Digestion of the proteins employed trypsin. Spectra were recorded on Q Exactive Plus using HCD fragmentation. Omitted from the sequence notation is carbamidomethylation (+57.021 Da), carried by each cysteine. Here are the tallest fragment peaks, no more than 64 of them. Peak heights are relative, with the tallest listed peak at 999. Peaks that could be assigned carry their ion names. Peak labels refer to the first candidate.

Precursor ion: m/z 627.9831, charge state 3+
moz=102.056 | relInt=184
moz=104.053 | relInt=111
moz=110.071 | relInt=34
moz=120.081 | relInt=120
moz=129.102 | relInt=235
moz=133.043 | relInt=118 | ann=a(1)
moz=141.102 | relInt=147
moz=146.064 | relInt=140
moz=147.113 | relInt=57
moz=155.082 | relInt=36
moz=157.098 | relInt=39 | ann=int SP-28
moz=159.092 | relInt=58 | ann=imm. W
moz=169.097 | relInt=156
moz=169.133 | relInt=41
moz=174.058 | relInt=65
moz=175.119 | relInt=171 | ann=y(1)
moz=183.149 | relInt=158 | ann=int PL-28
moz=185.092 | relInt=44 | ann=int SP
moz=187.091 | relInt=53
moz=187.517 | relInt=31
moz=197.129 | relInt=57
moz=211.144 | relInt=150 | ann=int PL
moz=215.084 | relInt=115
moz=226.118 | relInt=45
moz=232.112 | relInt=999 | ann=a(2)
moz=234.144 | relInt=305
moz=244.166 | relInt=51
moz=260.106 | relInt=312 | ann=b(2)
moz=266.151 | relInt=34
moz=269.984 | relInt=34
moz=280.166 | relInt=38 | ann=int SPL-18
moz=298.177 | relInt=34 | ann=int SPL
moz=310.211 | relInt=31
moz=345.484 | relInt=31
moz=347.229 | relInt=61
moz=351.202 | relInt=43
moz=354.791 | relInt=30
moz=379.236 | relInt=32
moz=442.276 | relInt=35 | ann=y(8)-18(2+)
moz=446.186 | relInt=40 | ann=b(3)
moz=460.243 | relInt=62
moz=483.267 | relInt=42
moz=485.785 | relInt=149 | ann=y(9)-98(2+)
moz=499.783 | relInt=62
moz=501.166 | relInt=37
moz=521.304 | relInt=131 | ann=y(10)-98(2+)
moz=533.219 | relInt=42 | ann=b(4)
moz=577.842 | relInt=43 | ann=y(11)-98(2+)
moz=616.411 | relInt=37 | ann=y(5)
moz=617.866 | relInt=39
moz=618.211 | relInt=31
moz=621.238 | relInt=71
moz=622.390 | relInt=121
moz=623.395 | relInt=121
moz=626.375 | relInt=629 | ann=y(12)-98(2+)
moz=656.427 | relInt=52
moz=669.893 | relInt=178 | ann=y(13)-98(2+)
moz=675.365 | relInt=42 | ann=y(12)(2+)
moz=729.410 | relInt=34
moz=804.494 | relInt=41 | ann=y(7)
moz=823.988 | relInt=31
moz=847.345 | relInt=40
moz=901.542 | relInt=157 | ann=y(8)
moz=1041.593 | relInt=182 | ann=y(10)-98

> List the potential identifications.
CVWSPLAS[+79.9663]PSTSILKR, almost certain